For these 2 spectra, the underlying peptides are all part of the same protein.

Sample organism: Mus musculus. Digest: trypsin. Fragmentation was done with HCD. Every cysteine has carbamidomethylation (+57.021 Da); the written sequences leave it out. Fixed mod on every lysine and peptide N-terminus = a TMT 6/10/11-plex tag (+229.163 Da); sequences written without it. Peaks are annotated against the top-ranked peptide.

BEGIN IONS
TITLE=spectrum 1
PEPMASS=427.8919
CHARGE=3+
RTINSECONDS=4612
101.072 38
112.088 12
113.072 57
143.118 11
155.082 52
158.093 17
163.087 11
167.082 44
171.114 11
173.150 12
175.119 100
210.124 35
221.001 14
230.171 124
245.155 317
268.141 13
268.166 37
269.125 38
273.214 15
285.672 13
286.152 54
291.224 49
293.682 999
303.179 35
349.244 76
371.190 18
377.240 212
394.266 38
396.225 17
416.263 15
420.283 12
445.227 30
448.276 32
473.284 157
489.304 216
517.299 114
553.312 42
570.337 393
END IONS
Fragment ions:
- y1+ +R, 175.119
- y2+ +Q, 303.179
- y3+ +L, 416.263
- y4+ +G, 473.284
- y5+ +P, 570.337
- y5++, 285.672
- b1+ +F, 377.240
- b2+ +A, 448.276
- y1-NH3+, 158.093
- y2-NH3+, 286.152
- y5-NH3+, 553.312
- b3-H3PO4+, 517.299
- a1+, 349.244
- a2+, 420.283
- int(PGL), 268.166
- int(PGLQ), 396.225
- imm. Q, 101.072
- imm. R-NH3, 112.088
- cleaved tag, 230.171
Sequence: FAS(+79.97)PPGLQR
Posterior probability: 0.99

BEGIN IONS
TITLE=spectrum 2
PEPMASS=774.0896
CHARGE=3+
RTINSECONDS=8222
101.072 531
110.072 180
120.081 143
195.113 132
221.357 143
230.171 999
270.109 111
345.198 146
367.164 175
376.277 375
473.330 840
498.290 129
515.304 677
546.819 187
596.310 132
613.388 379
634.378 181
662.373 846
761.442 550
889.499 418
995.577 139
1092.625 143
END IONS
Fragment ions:
- y1+ +K, 376.277
- y2+ +P, 473.330
- b1+ +D, 345.198
- b3+ +LG, 515.304
- b4+ +F, 662.373
- b5+ +V, 761.442
- b6+ +Q, 889.499
- y4-H3PO4+, 613.388
- y8-H3PO4+, 995.577
- y8-H3PO4++, 498.290
- y9-H3PO4+, 1092.625
- y9-H3PO4++, 546.819
- a4+, 634.378
- int(PP), 195.113
- int(PGD), 270.109
- int(PPGD), 367.164
- imm. Q, 101.072
- imm. F, 120.081
- cleaved tag, 230.171
Sequence: DLGFVQLQPPGDLAS(+79.97)PK
Posterior probability: 0.99

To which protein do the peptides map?
Erythrocyte membrane protein band 4.1 like 1 (Epb41l1, E9PV14).